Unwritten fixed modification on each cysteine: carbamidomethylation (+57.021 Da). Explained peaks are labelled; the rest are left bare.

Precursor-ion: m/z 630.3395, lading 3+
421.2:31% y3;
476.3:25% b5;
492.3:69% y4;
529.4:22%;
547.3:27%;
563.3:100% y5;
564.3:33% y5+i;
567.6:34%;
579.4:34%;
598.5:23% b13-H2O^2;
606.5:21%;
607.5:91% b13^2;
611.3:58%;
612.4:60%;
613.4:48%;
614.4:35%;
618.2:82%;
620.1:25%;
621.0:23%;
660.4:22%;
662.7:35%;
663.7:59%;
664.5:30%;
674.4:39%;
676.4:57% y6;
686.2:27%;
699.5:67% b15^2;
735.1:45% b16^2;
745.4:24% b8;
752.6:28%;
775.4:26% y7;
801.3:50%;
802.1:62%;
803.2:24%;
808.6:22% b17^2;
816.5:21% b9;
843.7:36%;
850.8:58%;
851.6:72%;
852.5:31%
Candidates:
1. TTTGDGIVAGLQVLAAM(ox)VR	almost certain
Modifications: oxidation on M17
Formula: C80H141N23O27S
Mass error: -6.4 ppm
Bonds covered: 9 of 18
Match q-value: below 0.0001
Observed mass: 1887.997 Da
Stretches of unproven order: T1-D5, G6-V8, G10-Q12, V18-R19

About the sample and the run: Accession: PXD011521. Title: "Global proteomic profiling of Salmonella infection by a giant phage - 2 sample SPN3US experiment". Enzyme used for proteolysis: trypsin. These spectra were measured on LTQ Orbitrap Velos. Fragment m/z values are accurate only to about 0.5.